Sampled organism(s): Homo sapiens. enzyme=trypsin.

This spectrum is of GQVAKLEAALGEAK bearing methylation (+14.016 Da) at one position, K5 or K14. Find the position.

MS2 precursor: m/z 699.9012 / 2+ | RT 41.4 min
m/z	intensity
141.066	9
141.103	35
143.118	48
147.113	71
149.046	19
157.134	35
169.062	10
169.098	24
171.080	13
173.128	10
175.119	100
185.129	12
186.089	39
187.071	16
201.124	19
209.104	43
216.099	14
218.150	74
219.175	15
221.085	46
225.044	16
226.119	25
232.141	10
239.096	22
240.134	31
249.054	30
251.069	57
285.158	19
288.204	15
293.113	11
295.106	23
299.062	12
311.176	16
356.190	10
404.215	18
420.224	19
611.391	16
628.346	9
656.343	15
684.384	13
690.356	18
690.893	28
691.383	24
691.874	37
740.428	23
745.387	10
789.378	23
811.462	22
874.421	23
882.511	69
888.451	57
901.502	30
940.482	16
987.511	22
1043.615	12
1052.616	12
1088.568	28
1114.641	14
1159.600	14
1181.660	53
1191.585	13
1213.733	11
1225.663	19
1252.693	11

The peptide is GQVAK(+14.02)LEAALGEAK; the site is K5. A fit to y(1) at 147.113, y(2) at 218.150 and b(9) at 882.511 is obtained with K5 and not with K14.

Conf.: probable
What each peak is:
147.11: y(1)
218.15: y(2)
404.22: y(4)
901.50: y(9)
1043.62: y(10)
1114.64: y(11)
1213.73: y(12)
186.09: b(2)
285.16: b(3)
356.19: b(4)
611.39: b(6)
740.43: b(7)
811.46: b(8)
882.51: b(9)
1052.62: b(11)
1181.66: b(12)
1252.69: b(13)
201.12: y(2)-NH3
169.06: b(2)-NH3
690.89: precursor-H2O++
691.38: precursor-NH3++